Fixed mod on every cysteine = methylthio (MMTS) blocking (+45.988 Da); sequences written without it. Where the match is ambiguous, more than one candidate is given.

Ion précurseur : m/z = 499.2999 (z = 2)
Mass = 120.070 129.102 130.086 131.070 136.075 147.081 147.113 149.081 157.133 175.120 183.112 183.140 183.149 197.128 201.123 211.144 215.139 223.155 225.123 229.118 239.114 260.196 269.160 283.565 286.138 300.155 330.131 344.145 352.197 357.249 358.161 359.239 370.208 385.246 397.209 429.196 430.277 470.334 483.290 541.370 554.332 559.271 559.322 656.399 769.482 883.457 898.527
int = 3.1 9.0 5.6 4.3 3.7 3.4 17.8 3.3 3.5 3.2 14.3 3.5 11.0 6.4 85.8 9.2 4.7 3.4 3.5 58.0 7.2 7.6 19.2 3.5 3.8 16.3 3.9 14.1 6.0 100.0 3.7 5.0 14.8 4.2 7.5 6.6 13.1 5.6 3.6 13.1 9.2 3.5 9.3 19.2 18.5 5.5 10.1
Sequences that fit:
- VELDAIPLK	almost certain
Elemental formula: C46H80N10O14
Monoisotopic mass: 996.5855 Da
Precursor mass error: -0.3 ppm
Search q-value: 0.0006
Measured neutral mass: 996.585 Da
Residues the ladder does not order: none
Peak labels: 357.249 = y3 | 201.123 = a2 | 229.118 = b2 | 656.399 = y6 | 769.482 = y7 | 147.113 = y1 | 300.155 = internal LDA | 541.370 = y5 | 183.149 = internal IP-CO | 898.527 = y8 | 211.144 = internal IP | 129.102 = y1-H2O | 260.196 = y2 | 397.209 = internal DAIP | 429.196 = internal ELDA | 130.086 = y1-NH3 | 470.334 = y4 | 385.246 = y7 2+ | 358.161 = internal ELD

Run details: The sample comes from Marchantia polymorpha. Protease: trypsin. Spectra were recorded on Orbitrap Exploris 480 using HCD fragmentation.